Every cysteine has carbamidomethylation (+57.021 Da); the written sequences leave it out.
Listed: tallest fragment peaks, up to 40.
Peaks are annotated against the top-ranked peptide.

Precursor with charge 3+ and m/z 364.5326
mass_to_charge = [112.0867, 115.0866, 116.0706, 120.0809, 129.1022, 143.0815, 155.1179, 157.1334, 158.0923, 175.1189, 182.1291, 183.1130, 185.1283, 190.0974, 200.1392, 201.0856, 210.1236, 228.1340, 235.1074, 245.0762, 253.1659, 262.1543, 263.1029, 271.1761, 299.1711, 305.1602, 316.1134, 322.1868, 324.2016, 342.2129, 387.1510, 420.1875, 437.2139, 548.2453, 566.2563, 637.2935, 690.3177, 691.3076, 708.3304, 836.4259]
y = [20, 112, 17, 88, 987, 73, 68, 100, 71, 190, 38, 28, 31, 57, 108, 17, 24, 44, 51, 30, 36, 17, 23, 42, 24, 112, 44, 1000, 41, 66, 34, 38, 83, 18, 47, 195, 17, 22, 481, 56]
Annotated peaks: 175.12: y1; 322.19: y2; 437.21: y3; 566.26: y4; 637.29: y5; 708.33: y6; 836.43: y7; 185.13: b2; 158.09: y1-NH3; 305.16: y2-NH3; 420.19: y3-NH3; 548.25: y4-H2O; 690.32: y6-H2O; 691.31: y6-NH3; 157.13: a2; 115.09: internal AA-CO; 143.08: internal AA; 200.14: internal AK; 201.09: internal AE; 235.11: internal DF-CO; 245.08: internal ED; 263.10: internal DF; 271.18: internal AAK; 316.11: internal AED; 342.21: internal AAKA; 387.15: internal AAED; 112.09: imm(R-NH3); 120.08: imm(F)
Top candidate: LAAKAAEDFR (99%)
Modifications: none; Formula: C48H78N14O15; Monoisotopic mass: 1090.5771 Da; Bonds covered: 8 of 9; Precursor neutral mass: 1090.576 Da; Stretches of unproven order: L1-A2

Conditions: Experimental condition: run type: standard. Fragmentation type: HCD. The sample consists of synthetic peptides.